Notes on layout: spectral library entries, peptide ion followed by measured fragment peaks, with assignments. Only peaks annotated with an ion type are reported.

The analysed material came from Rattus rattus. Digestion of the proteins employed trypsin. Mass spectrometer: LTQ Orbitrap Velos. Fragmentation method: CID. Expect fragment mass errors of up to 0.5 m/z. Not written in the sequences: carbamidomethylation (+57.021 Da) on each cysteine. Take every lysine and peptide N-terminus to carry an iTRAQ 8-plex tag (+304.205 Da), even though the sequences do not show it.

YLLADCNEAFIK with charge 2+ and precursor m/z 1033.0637
{440.38, 22} [a1]
{451.38, 69} [y1]
{452.34, 7} [y1 isotope]
{468.31, 94} [b1]
{469.34, 13} [b1 isotope]
{553.35, 18} [a2]
{564.40, 29} [y2]
{581.38, 73} [b2]
{582.37, 14} [b2 isotope]
{666.50, 13} [a3]
{693.49, 8} [y3-H2O]
{694.52, 70} [b3]
{695.53, 15} [b3 isotope]
{711.53, 18} [y3]
{765.60, 38} [b4]
{766.58, 9} [b4 isotope]
{782.56, 18} [y4]
{783.60, 9} [y4 isotope]
{880.57, 100} [b5]
{881.54, 31} [b5 isotope]
{893.70, 7} [y5-H2O]
{911.69, 7} [y5]
{1040.63, 9} [b6]
{1154.64, 15} [b7]
{1155.69, 9} [b7 isotope]
{1168.68, 11} [y7-NH3]
{1185.66, 73} [y7]
{1186.67, 32} [y7 isotope]
{1283.64, 34} [b8]
{1284.63, 15} [b8 isotope]
{1300.65, 39} [y8]
{1301.67, 21} [y8 isotope]
{1354.66, 33} [b9]
{1355.70, 15} [b9 isotope]
{1371.68, 65} [y9]
{1372.72, 35} [y9 isotope]
{1483.68, 13} [b10-H2O]
{1484.76, 47} [y10]
{1485.75, 24} [y10 isotope]
{1501.73, 42} [b10]
{1502.75, 32} [b10 isotope]
{1596.83, 7} [b11-H2O]
{1597.83, 52} [y11]
{1598.82, 38} [y11 isotope]
{1614.75, 64} [b11]
{1615.74, 44} [b11 isotope]
Probability correct: 0.99